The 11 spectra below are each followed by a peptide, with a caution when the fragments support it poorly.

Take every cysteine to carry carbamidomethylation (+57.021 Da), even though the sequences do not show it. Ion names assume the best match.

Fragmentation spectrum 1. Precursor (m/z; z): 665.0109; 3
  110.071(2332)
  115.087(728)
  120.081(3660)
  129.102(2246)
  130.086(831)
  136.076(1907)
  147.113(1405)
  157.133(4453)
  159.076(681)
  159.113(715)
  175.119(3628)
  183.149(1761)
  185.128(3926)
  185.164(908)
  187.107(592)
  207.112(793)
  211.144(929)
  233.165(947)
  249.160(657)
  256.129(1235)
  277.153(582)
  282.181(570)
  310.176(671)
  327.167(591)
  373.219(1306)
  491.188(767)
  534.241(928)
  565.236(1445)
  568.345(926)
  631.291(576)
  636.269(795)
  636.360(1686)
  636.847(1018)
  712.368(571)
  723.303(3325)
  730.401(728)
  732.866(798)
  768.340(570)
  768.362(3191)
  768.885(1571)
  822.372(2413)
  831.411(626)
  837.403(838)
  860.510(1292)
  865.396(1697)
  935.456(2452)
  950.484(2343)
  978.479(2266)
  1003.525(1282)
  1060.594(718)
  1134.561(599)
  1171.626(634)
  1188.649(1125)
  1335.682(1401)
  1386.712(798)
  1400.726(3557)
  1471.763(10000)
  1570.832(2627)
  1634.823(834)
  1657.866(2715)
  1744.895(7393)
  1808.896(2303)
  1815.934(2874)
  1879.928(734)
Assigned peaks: 120.081: immonium F | 157.133: a2 | 175.119: y1 | 185.128: b2 | 373.219: y3 | 730.401: y6-17 | 732.866: y12^2+ | 860.510: y7 | 1060.594: y9 | 1171.626: y10-17 | 1188.649: y10 | 1335.682: y11 | 1400.726: y12-64 | 1471.763: y13-64 | 1570.832: y14-64 | 1634.823: y14 | 1657.866: y15-64 | 1744.895: y16-64 | 1808.896: y16 | 1815.934: y17-64 | 1879.928: y17
Proposed peptide: LASSVAEM[Oxidation]QAELAFRPTR (99%)
Cleavages seen: 10 of 17

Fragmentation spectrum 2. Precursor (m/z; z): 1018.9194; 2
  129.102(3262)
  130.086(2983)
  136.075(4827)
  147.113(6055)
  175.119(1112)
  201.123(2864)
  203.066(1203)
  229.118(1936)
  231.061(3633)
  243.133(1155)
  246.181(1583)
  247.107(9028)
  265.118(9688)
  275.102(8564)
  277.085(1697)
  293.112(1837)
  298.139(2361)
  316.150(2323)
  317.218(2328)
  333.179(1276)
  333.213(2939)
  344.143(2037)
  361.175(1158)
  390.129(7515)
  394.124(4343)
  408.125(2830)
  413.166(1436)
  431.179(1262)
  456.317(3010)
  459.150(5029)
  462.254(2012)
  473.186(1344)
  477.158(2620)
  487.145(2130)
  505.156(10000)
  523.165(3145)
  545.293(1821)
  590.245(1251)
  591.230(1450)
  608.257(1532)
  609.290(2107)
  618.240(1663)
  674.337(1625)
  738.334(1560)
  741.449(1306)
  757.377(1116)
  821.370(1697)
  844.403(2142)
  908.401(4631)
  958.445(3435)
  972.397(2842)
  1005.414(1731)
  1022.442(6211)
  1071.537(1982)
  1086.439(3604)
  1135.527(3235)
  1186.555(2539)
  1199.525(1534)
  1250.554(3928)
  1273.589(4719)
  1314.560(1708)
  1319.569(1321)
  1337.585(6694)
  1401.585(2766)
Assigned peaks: 129.102: y1-18 | 130.086: y1-17 | 136.075: immonium Y | 147.113: y1 | 201.123: internal-LS | 203.066: internal-SD | 229.118: internal-DL | 231.061: internal-DD | 246.181: y2 | 265.118: a2 | 275.102: b2-18 | 277.085: internal-M[Oxidation]E | 293.112: b2 | 298.139: internal-DLS-18 | 316.150: internal-DLS | 333.213: y3 | 344.143: internal-DDL | 390.129: b3-18 | 394.124: internal-YDD | 431.179: internal-DDLS | 462.254: y4 | 505.156: b4-18 | 523.165: b4 | 545.293: y5-64 | 609.290: y5 | 618.240: b5-18 | 674.337: y6-64 | 738.334: y6 | 821.370: y7-64 | 908.401: y8-64 | 972.397: y8 | 1022.442: y9-64 | 1086.439: y9 | 1135.527: y10-64 | 1199.525: y10 | 1250.554: y11-64 | 1314.560: y11 | 1337.585: y12-64 | 1401.585: y12
Proposed peptide: EYDDLSDLNSM[Oxidation]EM[Oxidation]ESVK (99%)
Cleavages seen: 13 of 16

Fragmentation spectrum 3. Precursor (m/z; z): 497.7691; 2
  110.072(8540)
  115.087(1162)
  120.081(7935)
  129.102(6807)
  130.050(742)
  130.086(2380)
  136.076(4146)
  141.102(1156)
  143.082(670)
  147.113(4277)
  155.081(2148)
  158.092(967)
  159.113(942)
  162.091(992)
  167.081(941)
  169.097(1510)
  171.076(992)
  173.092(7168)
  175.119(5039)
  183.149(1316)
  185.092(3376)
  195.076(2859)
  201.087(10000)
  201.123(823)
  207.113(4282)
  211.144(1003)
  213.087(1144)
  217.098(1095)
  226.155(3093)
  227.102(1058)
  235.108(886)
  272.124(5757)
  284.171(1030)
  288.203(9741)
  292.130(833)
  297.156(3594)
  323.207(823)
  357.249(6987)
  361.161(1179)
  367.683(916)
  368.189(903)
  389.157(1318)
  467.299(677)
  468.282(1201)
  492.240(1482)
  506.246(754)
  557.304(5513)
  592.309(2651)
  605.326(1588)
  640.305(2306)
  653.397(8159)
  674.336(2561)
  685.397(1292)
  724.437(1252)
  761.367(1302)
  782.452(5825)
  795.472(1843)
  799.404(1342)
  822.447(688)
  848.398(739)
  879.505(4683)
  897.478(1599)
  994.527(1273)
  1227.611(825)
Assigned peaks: 158.092: y1-17 | 175.119: y1 | 185.092: a2 | 195.076: b2-18 | 213.087: b2 | 288.203: y2 | 292.130: b3-18 | 323.207: internal-PPK | 557.304: y5 | 592.309: b6 | 685.397: y6 | 782.452: y7 | 879.505: y8 | 994.527: prec
Proposed peptide: DPPKPGDLR (99%)
Cleavages seen: 7 of 8

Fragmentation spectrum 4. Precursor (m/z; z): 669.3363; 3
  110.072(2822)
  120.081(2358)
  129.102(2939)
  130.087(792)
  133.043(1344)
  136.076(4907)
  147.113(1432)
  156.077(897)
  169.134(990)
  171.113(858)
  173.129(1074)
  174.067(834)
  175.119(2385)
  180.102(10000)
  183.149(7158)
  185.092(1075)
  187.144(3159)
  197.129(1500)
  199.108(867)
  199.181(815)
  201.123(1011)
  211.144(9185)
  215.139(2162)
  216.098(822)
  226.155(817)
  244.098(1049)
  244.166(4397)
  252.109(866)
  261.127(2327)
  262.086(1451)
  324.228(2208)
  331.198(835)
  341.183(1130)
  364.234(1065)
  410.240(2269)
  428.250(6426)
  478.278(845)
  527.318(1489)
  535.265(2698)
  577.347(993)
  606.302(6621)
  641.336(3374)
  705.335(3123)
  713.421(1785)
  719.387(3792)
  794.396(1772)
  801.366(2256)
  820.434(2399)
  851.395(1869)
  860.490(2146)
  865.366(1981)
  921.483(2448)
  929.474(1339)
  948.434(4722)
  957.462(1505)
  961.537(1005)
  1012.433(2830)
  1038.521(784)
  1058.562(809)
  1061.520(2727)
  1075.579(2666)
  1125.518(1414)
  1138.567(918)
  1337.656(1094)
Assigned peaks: 110.072: immonium H | 133.043: immonium C(cam) | 136.076: immonium Y | 175.119: y1 | 199.181: a2 | 364.234: b3 | 478.278: b4 | 535.265: y4 | 577.347: b5 | 606.302: y5 | 719.387: y6 | 794.396: b7 | 820.434: y7 | 851.395: b15-17^2+ | 921.483: y8 | 957.462: b8
Proposed peptide: ILHNVCGYQTTIASCIR (99%)
Cleavages seen: 11 of 16

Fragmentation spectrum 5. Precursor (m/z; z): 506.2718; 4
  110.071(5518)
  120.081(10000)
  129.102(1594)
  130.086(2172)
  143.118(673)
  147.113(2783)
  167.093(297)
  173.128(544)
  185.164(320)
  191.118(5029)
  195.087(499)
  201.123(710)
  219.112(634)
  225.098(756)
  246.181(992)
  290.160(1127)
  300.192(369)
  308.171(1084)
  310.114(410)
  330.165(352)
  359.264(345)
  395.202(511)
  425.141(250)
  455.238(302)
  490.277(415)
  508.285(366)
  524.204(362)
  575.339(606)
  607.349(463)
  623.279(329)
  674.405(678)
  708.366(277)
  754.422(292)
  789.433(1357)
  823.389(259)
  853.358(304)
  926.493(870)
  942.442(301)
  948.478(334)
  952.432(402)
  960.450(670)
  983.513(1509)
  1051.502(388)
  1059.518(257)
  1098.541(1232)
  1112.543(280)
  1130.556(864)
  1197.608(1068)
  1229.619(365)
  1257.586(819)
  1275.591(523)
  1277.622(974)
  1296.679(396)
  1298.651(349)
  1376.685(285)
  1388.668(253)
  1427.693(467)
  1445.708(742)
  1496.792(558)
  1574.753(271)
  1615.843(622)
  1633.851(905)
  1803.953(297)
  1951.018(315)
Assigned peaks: 110.071: immonium H | 120.081: immonium F | 129.102: y1-18 | 130.086: y1-17 | 147.113: y1 | 167.093: internal-GH-28 | 173.128: internal-SL-28 | 191.118: a2 | 195.087: internal-GH | 201.123: internal-SL | 219.112: b2 | 225.098: internal-HS | 246.181: y2 | 300.192: internal-SLV | 308.171: internal-GLH | 310.114: internal-DGH | 330.165: internal-SEL | 359.264: y3 | 395.202: internal-GLHS | 425.141: internal-DGHD | 455.238: y8-17^2+ | 575.339: y5 | 674.405: y6 | 789.433: y7 | 926.493: y8 | 983.513: y9 | 1098.541: y10 | 1197.608: y11 | 1296.679: y12 | 1496.792: y14 | 1615.843: y15-18 | 1633.851: y15 | 1803.953: y17 | 1951.018: y18
Proposed peptide: AFGLHSLVVDGHDVSELVK (99%)
Cleavages seen: 15 of 18

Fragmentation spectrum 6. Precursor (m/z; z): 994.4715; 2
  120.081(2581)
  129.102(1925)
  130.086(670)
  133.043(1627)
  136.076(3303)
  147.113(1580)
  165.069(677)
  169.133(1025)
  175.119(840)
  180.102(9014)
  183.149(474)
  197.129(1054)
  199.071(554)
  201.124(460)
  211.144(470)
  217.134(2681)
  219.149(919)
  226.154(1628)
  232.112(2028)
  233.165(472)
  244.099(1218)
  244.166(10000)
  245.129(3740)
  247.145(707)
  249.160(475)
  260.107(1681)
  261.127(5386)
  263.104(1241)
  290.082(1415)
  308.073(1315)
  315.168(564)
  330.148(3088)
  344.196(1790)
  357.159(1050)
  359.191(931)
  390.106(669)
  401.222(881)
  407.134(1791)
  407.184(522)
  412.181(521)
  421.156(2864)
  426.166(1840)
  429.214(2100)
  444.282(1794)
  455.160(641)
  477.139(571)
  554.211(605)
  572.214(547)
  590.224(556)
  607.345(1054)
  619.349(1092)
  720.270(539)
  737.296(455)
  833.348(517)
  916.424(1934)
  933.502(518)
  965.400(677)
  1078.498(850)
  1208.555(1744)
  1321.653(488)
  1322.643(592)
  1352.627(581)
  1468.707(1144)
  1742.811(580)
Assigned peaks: 120.081: immonium F | 129.102: y1-18 | 130.086: y1-17 | 133.043: immonium C(cam) | 147.113: y1 | 197.129: b2-64 | 226.154: y2-18 | 244.166: y2 | 261.127: b2 | 315.168: internal-NSL | 357.159: b3-64 | 359.191: y3 | 390.106: internal-CDN | 421.156: b3 | 477.139: internal-CDNS | 554.211: internal-M[Oxidation]CVF | 619.349: y5 | 933.502: y8 | 1208.555: y10 | 1321.653: y11 | 1468.707: y12
Proposed peptide: IM[Oxidation]CVFLCDNSLFLDPK (99%)
Cleavages seen: 10 of 15

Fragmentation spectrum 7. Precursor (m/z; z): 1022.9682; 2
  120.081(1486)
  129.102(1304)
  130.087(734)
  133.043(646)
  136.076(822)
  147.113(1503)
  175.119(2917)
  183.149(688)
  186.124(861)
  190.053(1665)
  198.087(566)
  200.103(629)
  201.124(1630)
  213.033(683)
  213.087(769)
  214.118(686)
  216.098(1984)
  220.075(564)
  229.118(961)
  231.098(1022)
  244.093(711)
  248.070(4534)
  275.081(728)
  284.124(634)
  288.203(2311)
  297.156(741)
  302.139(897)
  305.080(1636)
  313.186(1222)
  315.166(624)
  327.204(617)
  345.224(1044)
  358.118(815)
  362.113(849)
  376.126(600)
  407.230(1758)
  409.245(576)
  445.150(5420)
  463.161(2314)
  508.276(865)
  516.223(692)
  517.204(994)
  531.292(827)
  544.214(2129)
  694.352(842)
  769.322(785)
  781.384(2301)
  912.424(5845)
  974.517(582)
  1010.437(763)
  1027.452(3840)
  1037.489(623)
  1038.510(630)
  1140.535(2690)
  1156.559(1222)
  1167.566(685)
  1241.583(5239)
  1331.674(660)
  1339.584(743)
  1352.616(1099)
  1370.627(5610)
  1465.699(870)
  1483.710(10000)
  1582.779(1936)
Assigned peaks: 133.043: immonium C(cam) | 136.076: immonium Y | 175.119: y1 | 198.087: internal-NT-18 | 201.124: internal-TV | 213.087: internal-ET-18 | 216.098: internal-NT | 220.075: a2 | 229.118: internal-LD | 231.098: internal-ET | 244.093: internal-NE | 248.070: b2 | 275.081: internal-CN | 288.203: y2 | 297.156: internal-NTV-18 | 315.166: internal-NTV | 358.118: internal-CNT-18 | 362.113: b3 | 376.126: internal-CNT | 445.150: b4-18 | 463.161: b4 | 531.292: y4 | 544.214: b5-18 | 694.352: y5 | 781.384: y6 | 912.424: y7 | 1027.452: y8 | 1140.535: y9 | 1241.583: y10 | 1352.616: y11-18 | 1370.627: y11 | 1465.699: y12-18 | 1483.710: y12 | 1582.779: y13
Proposed peptide: SCNTVLETLDMSYNEIR (99%)
Cleavages seen: 14 of 16

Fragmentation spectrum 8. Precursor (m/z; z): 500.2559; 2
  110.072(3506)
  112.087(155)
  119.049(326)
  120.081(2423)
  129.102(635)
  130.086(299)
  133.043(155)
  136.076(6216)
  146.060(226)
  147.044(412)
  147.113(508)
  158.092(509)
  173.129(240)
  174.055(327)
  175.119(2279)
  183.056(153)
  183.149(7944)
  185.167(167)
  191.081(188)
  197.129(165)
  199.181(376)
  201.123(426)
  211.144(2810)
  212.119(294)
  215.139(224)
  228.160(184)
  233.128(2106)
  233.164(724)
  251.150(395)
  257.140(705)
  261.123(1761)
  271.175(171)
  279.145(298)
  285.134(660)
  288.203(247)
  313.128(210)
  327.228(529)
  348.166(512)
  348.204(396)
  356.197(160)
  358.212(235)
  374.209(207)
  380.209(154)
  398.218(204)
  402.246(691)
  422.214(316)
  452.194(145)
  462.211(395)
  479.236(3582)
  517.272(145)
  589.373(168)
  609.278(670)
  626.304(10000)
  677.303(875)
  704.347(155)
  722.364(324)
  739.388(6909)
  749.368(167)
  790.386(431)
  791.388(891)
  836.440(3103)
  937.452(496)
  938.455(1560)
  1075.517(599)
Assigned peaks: 110.072: immonium H | 112.087: immonium R-17 | 158.092: y1-17 | 175.119: y1 | 197.129: b2-64 | 233.128: a2 | 261.123: b2 | 356.197: b3-18 | 374.209: b3 | 609.278: y6-17 | 626.304: y6 | 722.364: y7-17 | 739.388: y7
Proposed peptide: LM[Oxidation]LAGDAHR (40%)

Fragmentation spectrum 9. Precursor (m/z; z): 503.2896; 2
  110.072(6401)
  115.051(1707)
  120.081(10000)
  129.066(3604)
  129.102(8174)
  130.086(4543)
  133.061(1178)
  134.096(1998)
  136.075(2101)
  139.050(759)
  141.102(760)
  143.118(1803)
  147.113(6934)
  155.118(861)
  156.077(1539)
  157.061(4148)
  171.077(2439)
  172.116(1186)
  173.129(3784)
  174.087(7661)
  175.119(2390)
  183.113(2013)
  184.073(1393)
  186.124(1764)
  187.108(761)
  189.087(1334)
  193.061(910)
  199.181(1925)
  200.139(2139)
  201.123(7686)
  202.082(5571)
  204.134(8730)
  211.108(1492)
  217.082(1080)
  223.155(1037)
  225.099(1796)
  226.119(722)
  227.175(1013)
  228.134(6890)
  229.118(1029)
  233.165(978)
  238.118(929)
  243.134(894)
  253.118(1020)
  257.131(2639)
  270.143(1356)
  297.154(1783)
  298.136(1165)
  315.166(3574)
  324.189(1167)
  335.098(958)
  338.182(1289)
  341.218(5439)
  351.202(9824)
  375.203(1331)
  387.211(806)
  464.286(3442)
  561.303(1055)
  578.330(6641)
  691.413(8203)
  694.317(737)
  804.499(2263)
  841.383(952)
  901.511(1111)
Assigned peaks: 120.081: immonium F | 129.102: y1-18 | 130.086: y1-17 | 147.113: y1 | 173.129: internal-SL-28 | 174.087: a2 | 183.113: internal-SL-18 | 184.073: b2-18 | 186.124: y2-18 | 187.108: y2-17 | 199.181: internal-LL-28 | 200.139: internal-LN-28 | 201.123: internal-SL | 202.082: b2 | 204.134: y2 | 227.175: internal-LL | 228.134: internal-LN | 297.154: b3-18 | 298.136: b3-17 | 315.166: b3 | 341.218: internal-LLN | 351.202: y3 | 375.203: internal-NLF | 464.286: y4 | 561.303: y5-17 | 578.330: y5 | 691.413: y6 | 804.499: y7
Proposed peptide: NSLLNLFGK (99%)
Cleavages seen: 7 of 8

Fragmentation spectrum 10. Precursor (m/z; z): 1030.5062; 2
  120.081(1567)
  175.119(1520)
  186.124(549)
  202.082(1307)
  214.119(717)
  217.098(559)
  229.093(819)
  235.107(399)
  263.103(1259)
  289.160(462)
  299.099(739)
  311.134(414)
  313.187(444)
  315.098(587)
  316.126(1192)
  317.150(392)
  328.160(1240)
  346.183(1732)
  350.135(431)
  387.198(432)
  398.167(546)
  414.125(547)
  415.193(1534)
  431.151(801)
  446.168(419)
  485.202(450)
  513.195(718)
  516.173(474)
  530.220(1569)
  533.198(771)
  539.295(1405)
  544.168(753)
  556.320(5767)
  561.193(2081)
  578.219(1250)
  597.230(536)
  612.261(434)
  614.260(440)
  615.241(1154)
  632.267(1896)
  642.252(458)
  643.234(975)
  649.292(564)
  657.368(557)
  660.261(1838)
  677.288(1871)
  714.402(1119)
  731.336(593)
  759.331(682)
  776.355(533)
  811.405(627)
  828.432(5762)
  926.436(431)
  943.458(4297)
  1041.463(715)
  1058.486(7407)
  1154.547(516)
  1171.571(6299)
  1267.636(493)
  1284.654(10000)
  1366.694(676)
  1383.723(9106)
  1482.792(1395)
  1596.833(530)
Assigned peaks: 120.081: immonium F | 175.119: y1 | 186.124: internal-NV-28 | 202.082: internal-SN | 214.119: internal-NV | 229.093: internal-NN | 235.107: a2 | 263.103: b2 | 289.160: y2 | 313.187: internal-NVV | 316.126: internal-SNN | 328.160: internal-NNV | 346.183: y3 | 350.135: b3 | 415.193: internal-SNNV | 431.151: internal-DSNN | 446.168: b4-18 | 539.295: y5-17 | 556.320: y5 | 561.193: b5-17 | 578.219: b5 | 649.292: a6 | 657.368: y6 | 660.261: b6-17 | 677.288: b6 | 759.331: b7-17 | 776.355: b7 | 811.405: y8-17 | 828.432: y8 | 926.436: y9-17 | 943.458: y9 | 1041.463: y10-17 | 1058.486: y10 | 1154.547: y11-17 | 1171.571: y11 | 1267.636: y12-17 | 1284.654: y12 | 1366.694: y13-17 | 1383.723: y13 | 1482.792: y14 | 1596.833: y15
Proposed peptide: FDSNNVVLIDDNGTPLGNR (99%)
Cleavages seen: 15 of 18

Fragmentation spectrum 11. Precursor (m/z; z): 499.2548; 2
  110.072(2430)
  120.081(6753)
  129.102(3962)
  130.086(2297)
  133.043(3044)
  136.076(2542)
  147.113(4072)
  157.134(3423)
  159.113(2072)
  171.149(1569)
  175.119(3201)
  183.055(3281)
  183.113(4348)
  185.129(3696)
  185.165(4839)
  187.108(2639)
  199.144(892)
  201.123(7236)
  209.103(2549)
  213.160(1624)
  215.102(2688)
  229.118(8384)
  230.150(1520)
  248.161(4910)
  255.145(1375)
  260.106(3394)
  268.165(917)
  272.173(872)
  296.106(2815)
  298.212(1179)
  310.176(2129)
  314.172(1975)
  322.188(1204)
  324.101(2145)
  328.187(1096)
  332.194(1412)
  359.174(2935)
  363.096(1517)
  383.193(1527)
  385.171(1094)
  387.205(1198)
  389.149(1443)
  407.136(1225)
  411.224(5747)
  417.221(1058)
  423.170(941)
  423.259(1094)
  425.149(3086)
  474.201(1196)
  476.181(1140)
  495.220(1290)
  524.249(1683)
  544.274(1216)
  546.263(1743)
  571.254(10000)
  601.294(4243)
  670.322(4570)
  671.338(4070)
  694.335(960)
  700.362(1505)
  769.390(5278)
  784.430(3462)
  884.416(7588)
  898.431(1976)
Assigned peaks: 129.102: y1-18 | 130.086: y1-17 | 133.043: immonium C(cam) | 136.076: immonium Y | 147.113: y1 | 201.123: a2 | 229.118: b2 | 230.150: y2-18 | 248.161: y2 | 310.176: b3-18 | 314.172: internal-DVV | 328.187: b3 | 359.174: internal-VVC | 407.136: internal-CYT-18 | 411.224: y3 | 423.170: internal-VCY | 425.149: internal-CYT | 474.201: internal-DVVC | 571.254: y4 | 670.322: y5 | 769.390: y6 | 884.416: y7
Proposed peptide: IDVVCYTK (99%)
Cleavages seen: 7 of 7

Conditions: Organisms in this study: Spodoptera frugiperda and Trichoplusia ni. Peptides were produced with trypsin as the protease. The peak lists were processed by MaxQuant, which moves fragments of known charge to their 1+ m/z.